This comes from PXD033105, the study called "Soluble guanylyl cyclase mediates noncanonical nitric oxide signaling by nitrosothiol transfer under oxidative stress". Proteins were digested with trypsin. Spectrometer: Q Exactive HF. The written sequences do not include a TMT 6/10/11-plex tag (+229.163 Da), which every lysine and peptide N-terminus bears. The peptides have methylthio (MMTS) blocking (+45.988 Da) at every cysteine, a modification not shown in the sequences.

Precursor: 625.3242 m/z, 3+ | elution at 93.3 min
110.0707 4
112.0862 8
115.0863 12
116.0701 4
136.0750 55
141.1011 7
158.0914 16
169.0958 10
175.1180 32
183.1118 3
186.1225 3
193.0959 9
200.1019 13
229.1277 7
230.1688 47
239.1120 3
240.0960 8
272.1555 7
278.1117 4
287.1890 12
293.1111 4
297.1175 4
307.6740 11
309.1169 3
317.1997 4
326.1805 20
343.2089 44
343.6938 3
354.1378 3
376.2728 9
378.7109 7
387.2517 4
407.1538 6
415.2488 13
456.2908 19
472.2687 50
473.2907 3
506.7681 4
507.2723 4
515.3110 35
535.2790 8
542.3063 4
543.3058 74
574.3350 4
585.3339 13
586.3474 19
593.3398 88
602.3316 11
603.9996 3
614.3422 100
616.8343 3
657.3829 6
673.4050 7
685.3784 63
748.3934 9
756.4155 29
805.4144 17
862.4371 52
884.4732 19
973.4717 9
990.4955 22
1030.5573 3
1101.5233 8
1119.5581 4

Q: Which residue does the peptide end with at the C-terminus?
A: R, that is, arginine.

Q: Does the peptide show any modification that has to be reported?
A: None.

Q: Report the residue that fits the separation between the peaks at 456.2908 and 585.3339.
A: The gap comes to 129.0431. The residue that fits is glutamate (E), residue mass 129.0426.

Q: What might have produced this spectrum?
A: GQGAAAAQQGGYEIPAR - 99%

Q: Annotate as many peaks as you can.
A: 112.09 R-NH3 immonium, 136.08 Y immonium, 141.10 int. PA-CO, 158.09 y1-NH3, 169.10 int. PA, 175.12 y1, 200.10 int. AQ, 229.13 y2-NH3, 230.17 whole tag, 278.11 int. GGY, 287.19 b1, 293.11 int. YE, 326.18 y3-NH3, 343.21 y3, 387.25 a2, 407.15 int. GGYE, 415.25 b2, 456.29 y4, 472.27 b3, 515.31 a4, 543.31 b4, 585.33 y5, 586.35 a5, 614.34 b5, 657.38 a6, 685.38 b6, 748.39 y6, 756.42 b7, 805.41 y7, 862.44 y8, 884.47 b8, 973.47 y9-NH3, 990.50 y9, 1101.52 y10-NH3

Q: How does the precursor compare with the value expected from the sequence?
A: The calculated m/z comes out at 625.3288, for an error of -7.3 ppm.

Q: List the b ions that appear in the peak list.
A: b1, b2, b3, b4, b5, b6, b7 and b8.

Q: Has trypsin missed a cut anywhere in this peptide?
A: None.

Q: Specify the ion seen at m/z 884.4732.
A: m/z 884.4732 = b8; the first 8 residues (GQGAAAAQ), charge 1+.